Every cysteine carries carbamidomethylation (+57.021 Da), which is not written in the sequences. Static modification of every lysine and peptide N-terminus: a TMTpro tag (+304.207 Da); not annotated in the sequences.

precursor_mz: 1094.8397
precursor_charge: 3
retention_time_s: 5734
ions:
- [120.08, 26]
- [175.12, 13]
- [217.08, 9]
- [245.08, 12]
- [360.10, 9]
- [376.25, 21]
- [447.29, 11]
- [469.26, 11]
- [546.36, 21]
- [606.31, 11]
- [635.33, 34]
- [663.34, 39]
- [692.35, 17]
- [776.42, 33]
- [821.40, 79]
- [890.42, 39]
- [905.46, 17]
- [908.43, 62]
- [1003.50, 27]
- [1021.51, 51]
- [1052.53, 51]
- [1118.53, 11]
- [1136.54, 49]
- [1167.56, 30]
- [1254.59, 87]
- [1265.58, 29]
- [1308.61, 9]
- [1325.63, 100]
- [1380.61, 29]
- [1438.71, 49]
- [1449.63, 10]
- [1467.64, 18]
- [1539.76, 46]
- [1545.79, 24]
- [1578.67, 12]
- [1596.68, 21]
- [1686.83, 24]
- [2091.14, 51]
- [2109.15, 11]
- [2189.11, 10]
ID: ASGDGESLDEDSEFTLASDFEIGHFFR - confident, 99%
Molecular formula: C138[13C]7H209N33[15N]2O52
Monoisotopic mass: 3281.4961 Da
Precursor error: +0.3 ppm
Protein match: Nucleosome assembly protein 1-like 4 (Nap1l4, Q5U2Z3)
Species: Rattus norvegicus
Peak annotations:
  175.12 y1
  469.26 y3
  606.31 y4
  663.34 y5
  776.42 y6
  905.46 y7
  1052.53 y8
  1167.56 y9
  1254.59 y10
  1325.63 y11
  1438.71 y12
  1539.76 y13
  1686.83 y14
  376.25 b1
  635.33 b4
  692.35 b5
  821.40 b6
  908.43 b7
  1021.51 b8
  1136.54 b9
  1265.58 b10
  1380.61 b11
  1467.64 b12
  1596.68 b13
  890.42 b7-H2O
  1003.50 b8-H2O
  1118.53 b9-H2O
  1449.63 b12-H2O
  1578.67 b13-H2O
  217.08 int. ES
  245.08 int. DE
  360.10 int. DED
  120.08 immonium F

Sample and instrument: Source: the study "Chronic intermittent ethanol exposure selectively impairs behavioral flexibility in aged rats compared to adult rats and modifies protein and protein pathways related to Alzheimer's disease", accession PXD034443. The origin of the sample is Rattus norvegicus. Experimental condition: material: hippocampus; time: young adult (8 weeks old at start); tmt mix: ethanol gavage and water gavage rats; fraction: 16. The protease here was trypsin. The peptides were measured on Q Exactive HF.